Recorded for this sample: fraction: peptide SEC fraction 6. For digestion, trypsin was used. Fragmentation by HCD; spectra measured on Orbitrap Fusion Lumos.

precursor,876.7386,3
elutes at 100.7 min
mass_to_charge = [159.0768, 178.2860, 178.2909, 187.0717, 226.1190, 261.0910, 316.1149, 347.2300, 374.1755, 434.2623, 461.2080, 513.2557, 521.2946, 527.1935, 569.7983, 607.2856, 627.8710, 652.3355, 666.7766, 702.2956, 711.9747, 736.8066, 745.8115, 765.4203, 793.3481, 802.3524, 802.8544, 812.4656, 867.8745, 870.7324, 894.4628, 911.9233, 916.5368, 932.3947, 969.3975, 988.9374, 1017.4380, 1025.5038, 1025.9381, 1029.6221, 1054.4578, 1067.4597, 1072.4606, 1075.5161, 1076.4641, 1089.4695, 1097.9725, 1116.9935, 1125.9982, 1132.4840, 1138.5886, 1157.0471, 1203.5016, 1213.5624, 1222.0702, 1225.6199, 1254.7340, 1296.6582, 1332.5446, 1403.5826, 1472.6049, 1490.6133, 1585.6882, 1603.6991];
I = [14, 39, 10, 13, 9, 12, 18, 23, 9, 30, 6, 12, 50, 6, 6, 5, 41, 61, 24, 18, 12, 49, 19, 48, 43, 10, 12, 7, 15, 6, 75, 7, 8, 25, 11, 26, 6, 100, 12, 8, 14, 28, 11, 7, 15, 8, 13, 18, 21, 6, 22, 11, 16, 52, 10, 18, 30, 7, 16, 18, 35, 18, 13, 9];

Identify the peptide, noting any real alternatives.
DAEYDLVHEMEASLMELMSSSLK
Confidence in the match: almost certain, 99%

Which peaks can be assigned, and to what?
159.0768 a2
187.0717 b2
261.0910 internal EM
316.1149 b3
347.2300 y3
374.1755 internal LME
434.2623 y4
461.2080 internal SLME
513.2557 y9^2
521.2946 y5
527.1935 internal HEME
569.7983 y10^2
652.3355 y6
666.7766 b11^2
702.2956 b12^2
736.8066 b13-H2O^2
745.8115 b13^2
765.4203 y7
793.3481 b14-H2O^2
802.3524 b14^2
802.8544 b14^2 13C
867.8745 b15^2
870.7324 precursor-H2O^3
894.4628 y8
911.9233 y16^2
932.3947 b16^2
988.9374 b17^2
1025.5038 y9
1054.4578 b18^2
1072.4606 b9
1075.5161 y19^2
1097.9725 b19^2
1132.4840 b20-H2O^2
1138.5886 y10
1157.0471 y20^2
1203.5016 b10
1225.6199 y11
1296.6582 y12
1332.5446 b11
1403.5826 b12
1472.6049 b13-H2O
1490.6133 b13
1585.6882 b14-H2O
1603.6991 b14

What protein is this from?
Polyphosphate kinase (ppk, P0A7B2), residues 230 to 252.

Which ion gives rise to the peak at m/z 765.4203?
m/z: 765.4203 | Ion: y7 | Description: the last 7 residues (LMSSSLK), charge 1+

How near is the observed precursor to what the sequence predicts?
m/z calculated: 876.7341. Resulting error: +5.1 ppm.